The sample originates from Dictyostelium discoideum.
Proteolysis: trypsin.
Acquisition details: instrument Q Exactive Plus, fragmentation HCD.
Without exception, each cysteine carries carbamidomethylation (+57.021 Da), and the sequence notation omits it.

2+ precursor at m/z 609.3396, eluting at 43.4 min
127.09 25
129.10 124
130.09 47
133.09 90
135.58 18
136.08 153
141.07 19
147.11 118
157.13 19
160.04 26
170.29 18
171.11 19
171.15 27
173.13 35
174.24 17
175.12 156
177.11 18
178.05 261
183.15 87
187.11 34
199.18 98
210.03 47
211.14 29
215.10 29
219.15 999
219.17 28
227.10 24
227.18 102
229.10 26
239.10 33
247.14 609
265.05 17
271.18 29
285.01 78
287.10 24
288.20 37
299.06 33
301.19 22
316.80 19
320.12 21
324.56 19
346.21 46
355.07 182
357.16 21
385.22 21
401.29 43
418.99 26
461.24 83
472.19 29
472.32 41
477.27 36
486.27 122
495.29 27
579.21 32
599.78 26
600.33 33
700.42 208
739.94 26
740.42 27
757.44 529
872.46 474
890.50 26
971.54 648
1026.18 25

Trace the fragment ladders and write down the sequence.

Given a precursor m/z of 609.3396 and a charge of 2+, the neutral mass equals 1216.665 Da.

Stepping through the y ions from the C-terminus, beginning from water plus a proton (19.018):
y1 175.12: +156.10 = R
y2 288.20: +113.08 = L/I
y3 401.29: +113.09 = L/I
y4 472.32: +71.03 = A
y6 700.42: +228.10 = perhaps D + L/I, or E + V, or M + P, or N + N (order unknown)
y7 757.44: +57.02 = G
y8 872.46: +115.02 = D
y9 971.54: +99.08 = V
From: last y ion; to: whole peptide (MH+); difference: 246.13 = perhaps F + V (order unknown)

b ions, from the N-terminus, starting at a proton (1.007):
b2 247.14: +246.13 = perhaps F + V (order unknown)
b3 346.21: +99.07 = V
b4 461.24: +115.03 = D

So far the sequence reads (246.13 Da)VDG(228.10 Da)ALLR, with masses in place of the unread parts. Each L may be isoleucine.

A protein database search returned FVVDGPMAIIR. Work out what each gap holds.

FV accounts for the 246.13 gap (calc. 246.137).
PM accounts for the 228.10 gap (calc. 228.093).
Its calculated mass is 1216.664 Da, and the precursor gives 1216.665.

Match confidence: confident, 99%
Annotation: [(175.12, "y1"), (288.20, "y2"), (401.29, "y3"), (472.32, "y4"), (700.42, "y6"), (757.44, "y7"), (872.46, "y8"), (971.54, "y9"), (486.27, "y9^2"), (247.14, "b2"), (346.21, "b3"), (461.24, "b4"), (271.18, "y2-17"), (740.42, "y7-17"), (477.27, "y9-18^2"), (219.15, "a2"), (600.33, "precursor-18^2"), (187.11, "int VD-28"), (199.18, "int II-28"), (215.10, "int VD"), (227.18, "int II"), (357.16, "int GPMA")]